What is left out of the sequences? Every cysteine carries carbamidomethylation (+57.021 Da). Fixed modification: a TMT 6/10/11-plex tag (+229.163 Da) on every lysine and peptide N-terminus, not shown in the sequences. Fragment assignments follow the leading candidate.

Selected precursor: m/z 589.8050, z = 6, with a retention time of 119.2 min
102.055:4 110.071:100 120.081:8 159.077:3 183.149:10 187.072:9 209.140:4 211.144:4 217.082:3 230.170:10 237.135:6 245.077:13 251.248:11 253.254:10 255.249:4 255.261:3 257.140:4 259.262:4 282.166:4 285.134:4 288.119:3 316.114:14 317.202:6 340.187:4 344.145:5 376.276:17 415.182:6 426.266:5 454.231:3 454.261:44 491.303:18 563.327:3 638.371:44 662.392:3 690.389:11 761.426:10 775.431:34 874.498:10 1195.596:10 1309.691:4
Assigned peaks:
110.071  immonium H
638.371  y3
454.261  b2
775.431  y4
491.303  y2
376.276  y1
316.114  internal ADE
245.077  internal DE
690.389  b4
874.498  y5
761.426  b5
1195.596  b9
230.170  tag ion
183.149  internal PI-CO
187.072  internal AD
120.081  immonium F
317.202  b1
415.182  internal VADE
237.135  internal HV
344.145  internal DEV
426.266  a2
285.134  internal HF
102.055  immonium E
209.140  internal HV-CO
340.187  internal PIE
211.144  internal PI
257.140  internal HF-CO
454.231  internal PIEN
217.082  internal DE-CO
563.327  a3
662.392  a4
288.119  internal SAE
159.077  internal SA
Putative IDs:
  SHHVAFSAELTHPIENM(+15.99)VADEVVHFDK: good
Modifications: oxidation on M17
Elemental formula: C152[13C]8H243N39[15N]2O47S
Theoretical neutral mass: 3532.7815 Da
Backbone bonds with an ion: 10 of 26
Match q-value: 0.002
Protein match: C1q domain-containing protein (MGAL_10B068460, A0A8B6BRR3)
Measured neutral mass: 3532.786 Da

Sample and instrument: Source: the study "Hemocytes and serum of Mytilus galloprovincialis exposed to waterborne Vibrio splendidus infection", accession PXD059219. The sample is from Mytilus galloprovincialis. Enzymatic digestion was performed using trypsin. Data acquired on LTQ Orbitrap Elite.